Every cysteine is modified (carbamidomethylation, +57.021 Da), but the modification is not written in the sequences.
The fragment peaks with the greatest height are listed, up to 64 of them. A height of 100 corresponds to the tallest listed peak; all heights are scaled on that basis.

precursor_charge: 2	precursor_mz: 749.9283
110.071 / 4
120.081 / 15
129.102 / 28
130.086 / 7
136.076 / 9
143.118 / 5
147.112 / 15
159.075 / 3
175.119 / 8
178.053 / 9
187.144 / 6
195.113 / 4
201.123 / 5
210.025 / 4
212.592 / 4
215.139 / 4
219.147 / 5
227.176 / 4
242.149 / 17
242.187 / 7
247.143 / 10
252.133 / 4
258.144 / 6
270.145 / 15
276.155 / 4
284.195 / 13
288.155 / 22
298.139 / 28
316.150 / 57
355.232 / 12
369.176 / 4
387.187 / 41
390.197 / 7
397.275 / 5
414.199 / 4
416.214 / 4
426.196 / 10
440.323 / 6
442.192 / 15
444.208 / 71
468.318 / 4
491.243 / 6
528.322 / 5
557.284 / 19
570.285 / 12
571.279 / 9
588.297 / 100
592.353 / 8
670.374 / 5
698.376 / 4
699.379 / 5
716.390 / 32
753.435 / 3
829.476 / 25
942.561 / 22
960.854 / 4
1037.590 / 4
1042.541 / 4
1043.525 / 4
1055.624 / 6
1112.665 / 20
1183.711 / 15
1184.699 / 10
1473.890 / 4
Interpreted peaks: 147.11 y1, 276.16 y2, 390.20 y3, 491.24 y4, 588.30 y5, 716.39 y6, 829.48 y7, 942.56 y8, 528.32 y9^2, 1112.67 y10, 1183.71 y11, 592.35 y11^2, 316.15 b3, 387.19 b4, 444.21 b5, 670.37 b7, 129.10 y1-H2O, 130.09 y1-NH3, 258.14 y2-H2O, 570.29 y5-H2O, 698.38 y6-H2O, 298.14 b3-H2O, 369.18 b4-H2O, 426.20 b5-H2O, 288.16 a3, 416.21 a5, 201.12 int(SI), 227.18 int(LL), 242.15 int(IAG), 242.19 int(LK), 284.20 int(GLL), 355.23 int(IAGL), 442.19 int(PTNE)
Interpretation: (fo)-SSIAGLLLKPTNEK (90%)
Modified residues: formylation on the N-terminus
Theoretical neutral mass: 1497.8403 Da
Bonds covered: 11 of 13
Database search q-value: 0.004
Protein: Plectin (Plec, Q9QXS1)
Position in protein: 2840-2853
Observed mass: 1497.842 Da
Order taken from the database: S1-I3

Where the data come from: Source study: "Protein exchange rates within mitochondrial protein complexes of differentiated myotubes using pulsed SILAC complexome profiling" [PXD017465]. The sample comes from Mus musculus. The sample: strain: C2C12; material: differentiated myotubes, mitochondrial fraction; treatment: pulsed SILAC heavy arginine and lysine; time: 6 hours labelling. Proteolysis was carried out with trypsin. Note that the data were acquired on Q Exactive with HCD fragmentation.